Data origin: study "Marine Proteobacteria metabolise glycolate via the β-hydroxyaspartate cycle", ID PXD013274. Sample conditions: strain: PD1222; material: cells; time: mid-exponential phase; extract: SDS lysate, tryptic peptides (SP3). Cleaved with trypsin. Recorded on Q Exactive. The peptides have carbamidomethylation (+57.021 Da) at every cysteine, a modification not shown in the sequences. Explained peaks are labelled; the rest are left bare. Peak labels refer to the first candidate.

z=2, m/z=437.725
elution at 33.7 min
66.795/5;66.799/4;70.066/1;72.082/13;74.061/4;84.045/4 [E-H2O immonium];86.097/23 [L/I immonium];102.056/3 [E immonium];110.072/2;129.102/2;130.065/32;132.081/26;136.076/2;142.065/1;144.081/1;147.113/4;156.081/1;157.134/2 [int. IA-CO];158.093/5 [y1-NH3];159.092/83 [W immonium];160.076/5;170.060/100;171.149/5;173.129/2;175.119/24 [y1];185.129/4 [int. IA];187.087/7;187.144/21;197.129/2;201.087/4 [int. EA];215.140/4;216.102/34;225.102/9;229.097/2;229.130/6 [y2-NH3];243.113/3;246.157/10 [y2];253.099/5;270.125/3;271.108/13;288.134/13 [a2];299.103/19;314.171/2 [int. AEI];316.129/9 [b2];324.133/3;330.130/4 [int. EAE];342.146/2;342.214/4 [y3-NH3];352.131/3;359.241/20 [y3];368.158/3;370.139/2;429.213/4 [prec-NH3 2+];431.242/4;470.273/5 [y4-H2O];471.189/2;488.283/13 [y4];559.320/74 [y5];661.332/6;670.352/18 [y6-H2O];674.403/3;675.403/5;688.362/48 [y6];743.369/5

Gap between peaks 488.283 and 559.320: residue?
Gap 71.037: alanine (A), residue mass 71.037.

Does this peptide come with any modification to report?
No.

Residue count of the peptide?
Number of residues: 7.

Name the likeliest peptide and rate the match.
{"WEAEIAR": "high, 99%"}

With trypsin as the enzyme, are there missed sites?
Missed sites: 0.